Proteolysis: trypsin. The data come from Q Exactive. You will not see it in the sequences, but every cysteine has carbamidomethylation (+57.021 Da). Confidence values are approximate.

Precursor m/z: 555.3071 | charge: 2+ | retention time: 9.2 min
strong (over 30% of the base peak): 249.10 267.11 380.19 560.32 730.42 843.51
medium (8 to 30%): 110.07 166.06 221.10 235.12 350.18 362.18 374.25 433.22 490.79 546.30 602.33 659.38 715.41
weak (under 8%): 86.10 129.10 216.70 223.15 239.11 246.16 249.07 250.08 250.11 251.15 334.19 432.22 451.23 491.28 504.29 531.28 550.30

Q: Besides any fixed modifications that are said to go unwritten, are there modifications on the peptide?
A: None.

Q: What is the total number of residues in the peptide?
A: Peptide length = 10 residues.

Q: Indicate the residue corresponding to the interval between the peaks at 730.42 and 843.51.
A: Observed difference: 113.09. Matching residue: leucine or isoleucine (L/I). Residue mass: 113.08.

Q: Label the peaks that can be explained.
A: 374.25 is y3 +ARK; 560.32 is y5 +GE; 659.38 is y6 +V; 730.42 is y7 +A; 843.51 is y8 +I; 490.79 is y9++ +H; 267.11 is b2 +EH; 380.19 is b3 +I; 451.23 is b4 +A; 550.30 is b5 +V; 129.10 is y1-H2O; 249.10 is b2-H2O; 362.18 is b3-H2O; 433.22 is b4-H2O; 239.11 is a2; 546.30 is parent-H2O++; 223.15 is internal HI-CO; 251.15 is internal HI; 86.10 is imm(L/I); 110.07 is imm(H)

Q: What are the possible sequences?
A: EHIAVGEARK
Posterior probability: 99%